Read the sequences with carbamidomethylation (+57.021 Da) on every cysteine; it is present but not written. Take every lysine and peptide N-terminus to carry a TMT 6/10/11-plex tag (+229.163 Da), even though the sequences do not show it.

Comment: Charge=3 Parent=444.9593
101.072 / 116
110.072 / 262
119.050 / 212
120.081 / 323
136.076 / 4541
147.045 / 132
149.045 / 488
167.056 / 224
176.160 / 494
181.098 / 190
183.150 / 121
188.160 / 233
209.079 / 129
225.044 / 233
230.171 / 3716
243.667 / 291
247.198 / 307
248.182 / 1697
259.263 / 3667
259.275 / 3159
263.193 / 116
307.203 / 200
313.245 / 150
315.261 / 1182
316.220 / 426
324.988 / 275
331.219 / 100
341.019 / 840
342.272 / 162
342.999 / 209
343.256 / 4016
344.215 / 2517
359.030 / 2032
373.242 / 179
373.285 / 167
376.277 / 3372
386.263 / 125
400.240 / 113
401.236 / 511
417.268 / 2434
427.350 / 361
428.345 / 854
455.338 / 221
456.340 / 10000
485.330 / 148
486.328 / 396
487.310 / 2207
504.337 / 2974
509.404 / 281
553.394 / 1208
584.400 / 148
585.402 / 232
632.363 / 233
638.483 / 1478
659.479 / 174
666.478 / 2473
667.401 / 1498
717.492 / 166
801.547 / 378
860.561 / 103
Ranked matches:
1. LLPLYQK	0.99
Mods: only the fixed ones | Calculated monoisotopic mass: 1331.8583 Da | Mass error: -1.6 ppm | Explained intensity: 61% | Cleavages seen: 6 of 6 | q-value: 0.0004 | Species: Bacillus subtilis | Stretches of unproven order: none
Fragment ions:
456.340	b2
136.076	immonium Y
343.256	b1
230.171	intact tag
376.277	y1
504.337	y2
666.478	b4
487.310	y2-17
667.401	y3
638.483	a4
553.394	b3
315.261	a1
428.345	a2
486.328	y2-18
101.072	immonium Q

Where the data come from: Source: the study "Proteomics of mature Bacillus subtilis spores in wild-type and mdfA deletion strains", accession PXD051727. Sample source (organism): Bacillus subtilis PY79. The sample: strain: PY79; material: mature spores; extract: high pH reversed-phase peptide fraction; fraction: 8. Enzyme: trypsin. The instrument in this experiment was Orbitrap Fusion.